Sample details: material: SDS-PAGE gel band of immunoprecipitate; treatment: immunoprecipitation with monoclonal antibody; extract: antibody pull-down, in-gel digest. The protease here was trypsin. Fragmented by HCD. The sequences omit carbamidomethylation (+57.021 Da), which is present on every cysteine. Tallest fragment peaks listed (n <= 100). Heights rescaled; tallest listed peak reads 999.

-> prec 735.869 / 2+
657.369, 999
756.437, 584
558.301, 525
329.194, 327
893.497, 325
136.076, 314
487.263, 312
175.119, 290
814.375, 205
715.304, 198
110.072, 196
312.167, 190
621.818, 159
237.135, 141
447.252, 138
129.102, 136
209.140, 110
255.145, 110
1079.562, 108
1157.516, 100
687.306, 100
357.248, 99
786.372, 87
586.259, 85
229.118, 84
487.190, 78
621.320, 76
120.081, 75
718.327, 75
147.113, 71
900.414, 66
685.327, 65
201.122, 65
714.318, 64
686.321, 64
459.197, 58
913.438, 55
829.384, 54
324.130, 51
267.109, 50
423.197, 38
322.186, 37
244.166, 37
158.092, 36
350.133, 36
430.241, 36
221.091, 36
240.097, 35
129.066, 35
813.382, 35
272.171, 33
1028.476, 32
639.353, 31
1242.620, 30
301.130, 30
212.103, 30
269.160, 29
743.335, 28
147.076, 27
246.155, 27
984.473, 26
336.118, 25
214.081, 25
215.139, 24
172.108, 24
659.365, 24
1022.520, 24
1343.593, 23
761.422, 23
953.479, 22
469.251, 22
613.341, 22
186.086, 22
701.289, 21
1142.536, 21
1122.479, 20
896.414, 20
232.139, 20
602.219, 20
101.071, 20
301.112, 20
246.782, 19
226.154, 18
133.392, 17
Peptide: LDYGQ[Deamidated]HVVAGTPGR [0.98]
Mods: deamidation on Q5
Explained intensity: 75%
Bond coverage: 11 of 13
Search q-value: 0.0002
Order not fixed by the main ion series: L1-D2, G4-Q5
Identified fragments: 175.119 [y1], 232.139 [y2], 329.194 [y3], 430.241 [y4], 487.263 [y5], 558.301 [y6], 657.369 [y7], 756.437 [y8], 893.497 [y9], 447.252 [y9^2], 1079.562 [y11], 1242.620 [y12], 621.818 [y12^2], 229.118 [b2], 715.304 [b6], 814.375 [b7], 913.438 [b8], 984.473 [b9], 1142.536 [b11], 158.092 [y1-17], 312.167 [y3-17], 469.251 [y5-18], 639.353 [y7-18], 896.414 [b8-17], 201.122 [a2], 687.306 [a6], 101.071 [int(AG-28)], 129.066 [int(AG)], 209.140 [int(HV-28)], 221.091 [int(YG)], 237.135 [int(HV)], 267.109 [int(Q[Deamidated]H)], 324.130 [int(GQ[Deamidated]H)], 336.118 [int(DYG)], 350.133 [int(YGQ[Deamidated])], 423.197 [int(GQ[Deamidated]HV)], 487.190 [int(YGQ[Deamidated]H)], 110.072 [H immonium], 136.076 [Y immonium]